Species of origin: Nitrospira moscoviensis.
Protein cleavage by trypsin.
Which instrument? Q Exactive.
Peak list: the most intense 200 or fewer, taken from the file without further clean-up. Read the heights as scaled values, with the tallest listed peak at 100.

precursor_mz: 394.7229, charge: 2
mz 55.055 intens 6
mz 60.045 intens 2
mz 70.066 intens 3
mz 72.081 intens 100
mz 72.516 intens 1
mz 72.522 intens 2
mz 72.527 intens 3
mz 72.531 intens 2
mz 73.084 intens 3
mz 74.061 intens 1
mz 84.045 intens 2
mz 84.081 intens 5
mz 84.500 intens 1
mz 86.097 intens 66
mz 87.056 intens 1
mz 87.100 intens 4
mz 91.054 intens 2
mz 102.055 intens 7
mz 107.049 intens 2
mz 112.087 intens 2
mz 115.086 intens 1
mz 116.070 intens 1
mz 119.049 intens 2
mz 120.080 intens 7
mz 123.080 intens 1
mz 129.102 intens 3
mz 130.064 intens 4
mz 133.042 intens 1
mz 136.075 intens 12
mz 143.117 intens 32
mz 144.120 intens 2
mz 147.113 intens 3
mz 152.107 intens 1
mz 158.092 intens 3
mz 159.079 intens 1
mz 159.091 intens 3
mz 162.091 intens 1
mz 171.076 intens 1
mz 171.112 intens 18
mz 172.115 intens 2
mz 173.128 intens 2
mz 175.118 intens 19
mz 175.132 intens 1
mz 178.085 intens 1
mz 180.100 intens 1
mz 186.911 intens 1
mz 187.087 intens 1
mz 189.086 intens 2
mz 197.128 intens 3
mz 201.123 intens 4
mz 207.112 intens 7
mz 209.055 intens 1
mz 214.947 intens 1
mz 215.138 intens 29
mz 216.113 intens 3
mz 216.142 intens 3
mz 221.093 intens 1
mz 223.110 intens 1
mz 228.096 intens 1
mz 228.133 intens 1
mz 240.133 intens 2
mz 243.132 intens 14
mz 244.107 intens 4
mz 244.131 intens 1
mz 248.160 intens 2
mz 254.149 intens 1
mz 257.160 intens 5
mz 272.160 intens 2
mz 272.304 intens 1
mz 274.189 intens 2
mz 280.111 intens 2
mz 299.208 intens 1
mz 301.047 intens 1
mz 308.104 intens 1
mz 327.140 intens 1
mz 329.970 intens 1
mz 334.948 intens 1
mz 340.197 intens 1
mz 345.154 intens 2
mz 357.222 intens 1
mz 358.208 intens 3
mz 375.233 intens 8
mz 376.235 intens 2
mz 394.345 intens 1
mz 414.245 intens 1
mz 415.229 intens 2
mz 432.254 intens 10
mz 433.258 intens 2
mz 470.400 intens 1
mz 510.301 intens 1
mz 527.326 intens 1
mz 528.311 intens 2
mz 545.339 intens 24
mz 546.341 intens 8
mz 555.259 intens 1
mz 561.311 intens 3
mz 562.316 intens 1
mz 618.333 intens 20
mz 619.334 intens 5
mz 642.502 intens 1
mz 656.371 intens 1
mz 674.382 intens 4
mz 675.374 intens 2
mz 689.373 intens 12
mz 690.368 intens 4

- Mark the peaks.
  y1 +R = 175.118; y2 +V = 274.189; y3 +T = 375.233; y4 +W = 561.311; y5 +G = 618.333; y6 +A = 689.373; b2 +VA = 171.112; b3 +G = 228.133; y1-NH3 = 158.092; y2-NH3 = 257.160; y3-H2O = 357.222; y3-NH3 = 358.208; a2 = 143.117; internal TV-CO = 173.128; internal TV = 201.123; internal GW-CO = 216.113; internal GW = 244.107; internal GWT = 345.154; V immonium = 72.081; T immonium = 74.061; R-NH3 immonium = 112.087; W immonium = 159.091; a2 isotope = 144.120; b2 isotope = 172.115; y3 isotope = 376.235; y4 isotope = 562.316; y5 isotope = 619.334

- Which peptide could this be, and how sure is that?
  - VAGWTVR, near certain